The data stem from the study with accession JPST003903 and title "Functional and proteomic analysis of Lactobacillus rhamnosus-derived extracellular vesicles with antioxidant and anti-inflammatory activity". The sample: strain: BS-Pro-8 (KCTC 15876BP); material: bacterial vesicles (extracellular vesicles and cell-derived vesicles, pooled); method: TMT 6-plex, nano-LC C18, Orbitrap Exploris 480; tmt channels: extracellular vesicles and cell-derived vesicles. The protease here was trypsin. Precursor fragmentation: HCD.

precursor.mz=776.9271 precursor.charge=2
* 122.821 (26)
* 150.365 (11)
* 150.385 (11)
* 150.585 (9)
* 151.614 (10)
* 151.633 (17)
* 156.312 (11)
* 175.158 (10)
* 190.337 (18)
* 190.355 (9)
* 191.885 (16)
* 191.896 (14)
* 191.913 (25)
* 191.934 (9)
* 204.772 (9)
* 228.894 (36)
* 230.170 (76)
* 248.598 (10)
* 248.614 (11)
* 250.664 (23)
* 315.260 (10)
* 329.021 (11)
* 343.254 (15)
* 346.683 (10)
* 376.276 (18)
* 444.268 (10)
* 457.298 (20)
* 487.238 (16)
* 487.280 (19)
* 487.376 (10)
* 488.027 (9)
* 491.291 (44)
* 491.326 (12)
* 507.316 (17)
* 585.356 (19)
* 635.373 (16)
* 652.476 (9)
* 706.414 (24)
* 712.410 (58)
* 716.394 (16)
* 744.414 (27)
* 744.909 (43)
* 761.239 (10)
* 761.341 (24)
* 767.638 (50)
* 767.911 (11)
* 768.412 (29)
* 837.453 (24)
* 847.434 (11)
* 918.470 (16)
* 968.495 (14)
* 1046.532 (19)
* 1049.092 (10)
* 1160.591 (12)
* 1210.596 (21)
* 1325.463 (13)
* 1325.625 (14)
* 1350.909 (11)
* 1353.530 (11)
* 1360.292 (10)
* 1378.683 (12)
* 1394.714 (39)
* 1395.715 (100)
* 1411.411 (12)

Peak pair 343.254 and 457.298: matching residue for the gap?
The match is asparagine (N): gap 114.044, residue mass 114.043.

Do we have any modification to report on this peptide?
Yes, specifically a TMT 6/10/11-plex tag on the N-terminus and a TMT 6/10/11-plex tag on K9.

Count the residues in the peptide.
The peptide has 9 residues.

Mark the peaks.
230.17: cleaved tag
315.26: a1
343.25: b1
376.28: y1
457.30: b2
507.32: y2
585.36: b3
635.37: y3
706.41: y4
716.39: b4
767.91: prec-H2O++
768.41: prec-NH3++
837.45: y5
847.43: b5
918.47: b6
968.50: y6
1046.53: b7
1210.60: y8

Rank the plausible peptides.
[TMT6plex]-LNQMMAQMK[TMT6plex] (prob. 0.99)

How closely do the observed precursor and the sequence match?
The expected m/z is 776.9243, making the error +3.6 ppm.